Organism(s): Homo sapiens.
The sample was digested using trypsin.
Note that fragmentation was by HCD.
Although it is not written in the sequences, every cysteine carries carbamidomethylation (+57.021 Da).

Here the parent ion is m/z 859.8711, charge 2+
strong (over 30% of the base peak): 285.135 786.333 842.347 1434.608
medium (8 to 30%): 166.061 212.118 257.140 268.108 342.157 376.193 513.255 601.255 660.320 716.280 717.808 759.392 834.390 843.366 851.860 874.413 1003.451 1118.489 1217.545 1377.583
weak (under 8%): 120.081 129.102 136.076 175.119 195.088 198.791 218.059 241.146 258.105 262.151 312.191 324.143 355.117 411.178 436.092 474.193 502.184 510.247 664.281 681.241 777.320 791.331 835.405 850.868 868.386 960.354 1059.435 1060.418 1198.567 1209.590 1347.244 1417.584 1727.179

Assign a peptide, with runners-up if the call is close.
FHGCVDEDVFHNSR
Match confidence: near certain

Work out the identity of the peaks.
y1 175.119
y2 262.151
y3 376.193
y4 513.255
y5 660.320
y6 759.392
y7 874.413
y8 1003.451
y9 1118.489
y10 1217.545
y11 1377.583
y12 1434.608
y12(2+) 717.808
y13(2+) 786.333
b2 285.135
b3 342.157
b4 502.184
b5 601.255
b6 716.280
b8 960.354
b9 1059.435
y12-NH3 1417.584
y13-H2O(2+) 777.320
b3-H2O 324.143
a2 257.140
a4 474.193
prec-H2O(2+) 850.868
HG internal 195.088
GC internal 218.059
HGC internal 355.117
F immonium 120.081

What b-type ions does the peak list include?
b2, b3, b4, b5, b6, b8 and b9.

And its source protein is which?
Stonin-2 (STON2, Q8WXE9), residues 647 to 660.